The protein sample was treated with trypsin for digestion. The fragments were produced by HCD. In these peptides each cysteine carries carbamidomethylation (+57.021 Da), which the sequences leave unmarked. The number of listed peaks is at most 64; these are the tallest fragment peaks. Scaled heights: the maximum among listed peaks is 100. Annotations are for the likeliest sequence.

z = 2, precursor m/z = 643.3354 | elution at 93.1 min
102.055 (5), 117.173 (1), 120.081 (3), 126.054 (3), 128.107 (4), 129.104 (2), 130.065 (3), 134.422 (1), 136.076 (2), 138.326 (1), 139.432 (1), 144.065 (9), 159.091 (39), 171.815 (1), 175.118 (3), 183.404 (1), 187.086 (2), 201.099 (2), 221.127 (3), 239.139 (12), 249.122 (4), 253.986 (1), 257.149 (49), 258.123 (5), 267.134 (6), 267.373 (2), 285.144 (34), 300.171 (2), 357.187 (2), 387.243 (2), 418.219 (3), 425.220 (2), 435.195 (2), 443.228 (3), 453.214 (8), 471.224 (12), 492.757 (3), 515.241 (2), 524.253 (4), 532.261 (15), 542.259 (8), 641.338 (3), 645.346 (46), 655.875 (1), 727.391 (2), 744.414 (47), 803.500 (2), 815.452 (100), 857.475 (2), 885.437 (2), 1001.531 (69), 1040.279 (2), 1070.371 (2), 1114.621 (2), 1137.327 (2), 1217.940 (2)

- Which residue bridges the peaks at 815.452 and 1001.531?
  The step is 186.079; tryptophan (W) has residue mass 186.079 and matches it.

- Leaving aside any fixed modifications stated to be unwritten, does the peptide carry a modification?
  Yes, the peptide has acetylation on the N-terminus.

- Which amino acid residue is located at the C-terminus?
  R (arginine).

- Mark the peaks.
  815.45 [y7], 1001.53 [y8], 257.15 [a2], 744.41 [y6], 645.35 [y5], 159.09 [W immonium], 285.14 [b2], 532.26 [y4], 471.22 [b3], 144.07 [a1], 542.26 [b4], 453.21 [b3-H2O], 267.13 [b2-H2O], 258.12 [internal-WA], 102.06 [E immonium], 524.25 [b4-H2O], 443.23 [a3], 418.22 [y3], 175.12 [y1], 492.76 [y8-NH3²⁺], 515.24 [y4-NH3], 727.39 [y6-NH3], 1114.62 [y9], 300.17 [internal-LW]

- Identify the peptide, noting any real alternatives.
  [+42.0106]-ELWAVLNGWR (confidence 99%)

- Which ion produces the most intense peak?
  That peak, m/z 815.452, is y7: the last 7 residues (AVLNGWR), charge 1+.